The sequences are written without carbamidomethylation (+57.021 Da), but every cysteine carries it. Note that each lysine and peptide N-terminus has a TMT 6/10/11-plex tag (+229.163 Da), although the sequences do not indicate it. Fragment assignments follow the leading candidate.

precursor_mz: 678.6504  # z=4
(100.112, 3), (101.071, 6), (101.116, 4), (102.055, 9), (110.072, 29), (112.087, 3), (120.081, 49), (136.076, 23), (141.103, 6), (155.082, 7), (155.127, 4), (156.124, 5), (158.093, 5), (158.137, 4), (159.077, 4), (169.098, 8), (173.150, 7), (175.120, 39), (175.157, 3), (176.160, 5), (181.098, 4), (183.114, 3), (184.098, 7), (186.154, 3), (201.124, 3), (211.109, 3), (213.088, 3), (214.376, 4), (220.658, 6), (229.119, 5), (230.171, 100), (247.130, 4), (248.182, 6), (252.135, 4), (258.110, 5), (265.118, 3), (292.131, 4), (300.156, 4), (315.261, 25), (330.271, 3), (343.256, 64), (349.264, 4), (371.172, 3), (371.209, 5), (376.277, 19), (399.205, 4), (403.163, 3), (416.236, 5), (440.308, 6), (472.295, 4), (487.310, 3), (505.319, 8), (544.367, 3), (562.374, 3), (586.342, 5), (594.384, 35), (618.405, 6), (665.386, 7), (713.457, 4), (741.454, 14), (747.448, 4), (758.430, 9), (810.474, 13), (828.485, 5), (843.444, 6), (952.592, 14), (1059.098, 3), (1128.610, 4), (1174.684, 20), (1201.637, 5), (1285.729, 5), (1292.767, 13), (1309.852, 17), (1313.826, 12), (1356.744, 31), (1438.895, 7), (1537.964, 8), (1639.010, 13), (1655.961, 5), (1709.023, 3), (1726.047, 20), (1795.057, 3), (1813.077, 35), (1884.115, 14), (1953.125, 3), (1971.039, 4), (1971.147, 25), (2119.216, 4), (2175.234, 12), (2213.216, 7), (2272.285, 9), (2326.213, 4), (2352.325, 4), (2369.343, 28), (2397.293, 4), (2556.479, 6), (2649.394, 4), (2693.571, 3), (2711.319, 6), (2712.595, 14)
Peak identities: y1 175.120; y6 952.592; y7 1309.852; y8 1438.895; y9 1537.964; y10 1639.010; y11 1726.047; y12 1813.077; y13 1884.115; y14 1971.147; y16 2175.234; y17 2272.285; y18 2369.343; b1 343.256; b2 440.308; b4 594.384; b5 741.454; b6 828.485; y1-NH3 158.093; y11-NH3 1709.023; y12-H2O 1795.057; y14-H2O 1953.125; y18-NH3 2352.325; b6-H2O 810.474; a1 315.261; a5 713.457; internal-PG 155.082; internal-SA 159.077; internal-TV-H2O 183.114; internal-TV 201.124; internal-VE-H2O 211.109; internal-VE 229.119; internal-PPG 252.135; internal-GFS 292.131; internal-PPGF 399.205; internal-EK 487.310; internal-SKV 544.367; imm(E) 102.055; imm(H) 110.072; imm(R-NH3) 112.087; imm(F) 120.081; intact tag 230.171
Sequence: LPPGFSASSTVEKPSKVHR, very high, 99%
Modified residues: only the fixed ones | Formula: C114[13C]12H206N29[15N]3O33 | Theoretical neutral mass: 2710.5739 Da | Precursor mass error: -0.5 ppm | Matched intensity: 63% | Bond coverage: 14 of 18 | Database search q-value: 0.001 | Measured neutral mass: 2710.572 Da

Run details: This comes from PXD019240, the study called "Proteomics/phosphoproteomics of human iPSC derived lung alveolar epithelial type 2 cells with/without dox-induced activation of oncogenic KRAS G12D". Species sampled: Homo sapiens. Sample details: strain: iPSC line with NKX2-1 GFP and SFTPC tdTomato reporters; material: iPSC-derived alveolar epithelial type 2 cells; genotype: doxycycline-inducible KRAS G12D in AAVS1; extract: whole proteome; tmt mix: doxycycline vs vehicle. Proteins were subjected to digestion with trypsin. For these measurements the instrument was Q Exactive HF-X. Multiply charged fragments may be listed at their singly charged m/z, since the data were charge-deconvoluted.